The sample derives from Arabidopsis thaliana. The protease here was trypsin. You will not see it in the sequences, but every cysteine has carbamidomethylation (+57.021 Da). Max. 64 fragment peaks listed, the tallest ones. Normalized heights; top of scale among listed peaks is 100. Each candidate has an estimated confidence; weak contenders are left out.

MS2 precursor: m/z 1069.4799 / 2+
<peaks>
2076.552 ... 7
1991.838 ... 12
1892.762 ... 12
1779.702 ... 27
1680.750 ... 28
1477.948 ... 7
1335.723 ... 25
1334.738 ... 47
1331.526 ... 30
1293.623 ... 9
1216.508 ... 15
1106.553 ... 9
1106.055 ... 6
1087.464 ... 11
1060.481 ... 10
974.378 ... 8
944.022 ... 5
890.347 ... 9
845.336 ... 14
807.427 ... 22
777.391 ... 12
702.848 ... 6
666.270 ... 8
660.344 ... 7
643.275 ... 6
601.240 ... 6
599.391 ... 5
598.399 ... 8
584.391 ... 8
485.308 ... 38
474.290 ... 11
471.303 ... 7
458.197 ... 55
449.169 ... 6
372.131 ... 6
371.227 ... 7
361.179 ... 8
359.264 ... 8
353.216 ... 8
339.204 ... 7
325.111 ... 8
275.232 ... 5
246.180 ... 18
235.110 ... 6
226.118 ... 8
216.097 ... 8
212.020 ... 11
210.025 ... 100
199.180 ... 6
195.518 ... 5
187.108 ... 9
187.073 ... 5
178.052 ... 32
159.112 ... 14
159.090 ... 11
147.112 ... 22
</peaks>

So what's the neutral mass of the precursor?
Computed: 2136.945 Da. Method: (m/z − 1.00728) × 2.

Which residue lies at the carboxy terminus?
The residue is lysine (K).

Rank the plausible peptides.
REGN[Deamidated]ANSDEIEDFGEDIVK (98%)

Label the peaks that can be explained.
147.11 (y(1)), 246.18 (y(2)), 359.26 (y(3)), 458.20 (b(4)), 474.29 (y(4)), 643.28 (b(6)), 666.27 (b(12)(2+)), 807.43 (y(7)), 845.34 (b(8)), 890.35 (b(16)(2+)), 974.38 (b(9)), 1060.48 (precursor-18(2+)), 1087.46 (b(10)), 1216.51 (b(11)), 1293.62 (y(11)), 1331.53 (b(12)), 1680.75 (y(15)), 1779.70 (b(16)), 1892.76 (b(17)), 1991.84 (b(18))

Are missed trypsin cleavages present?
Yes, 1: after R1.

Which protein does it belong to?
UTP:RNA uridylyltransferase 1 (URT1, O64642), residues 358 to 376 (other genes whose proteins hold it: 3).